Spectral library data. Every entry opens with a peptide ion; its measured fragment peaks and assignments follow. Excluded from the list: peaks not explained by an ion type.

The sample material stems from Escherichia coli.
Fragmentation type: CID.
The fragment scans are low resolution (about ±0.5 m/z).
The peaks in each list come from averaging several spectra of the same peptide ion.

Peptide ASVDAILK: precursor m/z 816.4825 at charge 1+
373.30 37 "y3" / 426.10 54 "b5-H2O" / 427.20 14 "b5-H2O iso1" /
444.20 100 "b5" / 445.30 19 "b5 iso1" / 557.30 62 "b6" /
559.30 24 "y5" / 652.30 57 "b7-H2O" / 653.40 16 "b7-H2O iso1" /
670.30 26 "b7"
Match confidence: near certain

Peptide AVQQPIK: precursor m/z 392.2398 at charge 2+
143.20 12 "a2" / 171.10 16 "b2" / 307.20 27 "y5(2+)" /
357.10 13 "y3" / 358.30 3 "y3 iso1" / 383.30 15 "precursor-H2O(2+)" /
427.10 4 "b4" / 485.20 20 "y4" / 486.20 4 "y4 iso1" /
596.30 4 "y5-NH3" / 613.20 100 "y5" / 614.30 28 "y5 iso1" /
637.20 16 "b6" / 638.20 5 "b6 iso1"
Match confidence: very likely

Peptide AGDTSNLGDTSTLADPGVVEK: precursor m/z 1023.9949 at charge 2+
375.30 5 "y3" / 610.40 5 "y6-H2O" / 628.30 100 "y6" /
629.30 25 "y6 iso1" / 642.20 7 "b7-NH3" / 659.20 6 "b7" /
743.30 23 "y7" / 744.40 7 "y7 iso1" / 814.50 19 "y8" /
914.30 4 "b10-H2O" / 927.50 9 "y9" / 932.40 5 "b10" /
1115.50 11 "y11" / 1116.50 5 "y11 iso1" / 1198.40 5 "y12-H2O" /
1215.40 7 "b13-H2O" / 1216.50 15 "y12" / 1217.50 7 "y12 iso1" /
1233.40 8 "b13" / 1286.50 7 "b14-H2O" / 1304.60 10 "b14" /
1305.60 4 "b14 iso1" / 1331.60 6 "y13" / 1388.60 26 "y14" /
1389.70 14 "y14 iso1" / 1401.50 7 "b15-H2O" / 1402.60 8 "b15-NH3" /
1419.40 52 "b15" / 1420.50 34 "b15 iso1" / 1501.70 6 "y15" /
1672.60 7 "b18" / 1673.70 7 "b18 iso1"
Match confidence: near certain

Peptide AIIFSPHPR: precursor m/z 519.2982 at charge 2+
184.90 15 "b2" / 272.20 27 "y2" / 427.70 48 "y7(2+)" /
506.10 88 "y4" / 507.10 31 "y4 iso1" / 510.10 28 "precursor-H2O(2+)" /
511.20 35 "precursor-NH3(2+)" / 593.20 80 "y5" / 594.20 32 "y5 iso1" /
740.30 100 "y6" / 741.30 47 "y6 iso1" / 766.20 21 "b7" /
767.20 12 "b7 iso1" / 853.30 49 "y7" / 854.30 19 "y7 iso1"
Match confidence: near certain

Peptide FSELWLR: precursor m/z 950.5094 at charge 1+
587.40 100 "y4" / 588.50 25 "y4 iso1" / 663.30 14 "b5" /
776.30 10 "b6" / 777.20 5 "b6 iso1" / 932.50 69 "precursor-H2O" /
933.50 87 "precursor-NH3"
Match confidence: near certain